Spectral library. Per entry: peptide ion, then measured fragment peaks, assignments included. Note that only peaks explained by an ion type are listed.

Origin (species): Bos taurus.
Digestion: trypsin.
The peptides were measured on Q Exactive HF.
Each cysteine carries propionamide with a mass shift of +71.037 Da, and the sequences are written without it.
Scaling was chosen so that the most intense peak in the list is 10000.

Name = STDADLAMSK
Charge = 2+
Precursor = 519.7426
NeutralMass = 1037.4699
74.061|1850 <immonium T>
84.081|5556 <immonium K-NH3>
86.097|10000 <immonium L/I>
129.102|6132 <y1-H2O>
147.113|1304 <y1>
161.092|4507 <a2>
171.076|2246 <b2-H2O>
189.086|4399 <b2>
234.144|1683 <y2>
365.185|2108 <y3>
549.305|1741 <y5>
735.371|1483 <y7>
850.396|4081 <y8>
ID confidence: very strong, 99%

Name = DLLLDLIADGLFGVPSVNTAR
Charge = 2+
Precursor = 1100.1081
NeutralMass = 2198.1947
175.119|759 <y1>
201.123|390 <a2>
227.174|411 <internal-LL>
229.118|975 <b2>
246.155|257 <y2>
342.201|2144 <b3>
347.203|421 <y3>
455.284|952 <b4>
542.310|340 <y5-H2O>
570.314|1705 <b5>
655.401|414 <a6>
683.401|2629 <b6>
727.373|388 <y7-NH3>
744.398|10000 <y7>
796.479|750 <b7>
843.465|942 <y8>
867.518|555 <b8>
900.487|3416 <y9>
1039.560|1132 <b10>
1047.552|3296 <y10>
1160.639|478 <y11>
1217.652|1873 <y12>
1332.686|1526 <y13>
1403.709|2495 <y14>
1516.788|925 <y15>
ID confidence: very strong, 99%